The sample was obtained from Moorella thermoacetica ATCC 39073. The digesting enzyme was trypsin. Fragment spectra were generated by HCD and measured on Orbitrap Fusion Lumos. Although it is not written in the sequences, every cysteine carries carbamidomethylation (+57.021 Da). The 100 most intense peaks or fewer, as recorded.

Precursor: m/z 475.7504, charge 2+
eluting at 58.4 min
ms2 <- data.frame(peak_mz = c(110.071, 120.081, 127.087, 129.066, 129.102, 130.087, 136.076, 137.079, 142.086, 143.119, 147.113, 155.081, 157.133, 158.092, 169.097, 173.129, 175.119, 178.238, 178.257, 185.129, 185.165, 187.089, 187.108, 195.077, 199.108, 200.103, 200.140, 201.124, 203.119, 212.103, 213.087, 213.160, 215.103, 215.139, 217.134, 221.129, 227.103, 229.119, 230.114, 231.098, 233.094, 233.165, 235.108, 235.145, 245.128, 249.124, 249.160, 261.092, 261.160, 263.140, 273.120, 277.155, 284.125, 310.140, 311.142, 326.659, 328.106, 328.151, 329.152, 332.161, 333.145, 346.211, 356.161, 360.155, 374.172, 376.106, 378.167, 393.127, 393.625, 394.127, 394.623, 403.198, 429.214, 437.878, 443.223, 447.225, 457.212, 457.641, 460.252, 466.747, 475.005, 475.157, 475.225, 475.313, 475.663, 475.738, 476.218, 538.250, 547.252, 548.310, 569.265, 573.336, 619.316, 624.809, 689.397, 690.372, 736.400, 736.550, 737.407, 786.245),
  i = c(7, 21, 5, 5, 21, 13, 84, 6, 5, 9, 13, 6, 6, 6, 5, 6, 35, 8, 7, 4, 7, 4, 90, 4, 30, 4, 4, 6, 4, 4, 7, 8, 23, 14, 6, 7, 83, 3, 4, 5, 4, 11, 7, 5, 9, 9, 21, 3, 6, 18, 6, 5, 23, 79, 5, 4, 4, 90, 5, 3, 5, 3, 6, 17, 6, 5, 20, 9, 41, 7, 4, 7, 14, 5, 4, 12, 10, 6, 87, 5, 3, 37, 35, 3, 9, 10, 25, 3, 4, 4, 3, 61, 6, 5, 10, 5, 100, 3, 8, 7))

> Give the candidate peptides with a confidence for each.
DVYLGLDR
Est. probability: 0.95

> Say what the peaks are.
mz,ion
136.076,Y immonium
137.079,Y immonium iso1
158.092,y(1)-NH3+
175.119,y(1)+
187.108,a(2)+
215.103,b(2)+
273.120,y(2)-NH3+
360.155,b(3)-H2O+
378.167,b(3)+
443.223,y(4)-NH3+
460.252,y(4)+
466.747,parent-H2O++
573.336,y(5)+
736.400,y(6)+
737.407,y(6)+ iso1

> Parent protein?
Alanine--tRNA ligase (alaS, Q2RHZ3), residues 47 to 54 (other genes whose proteins hold it: 1).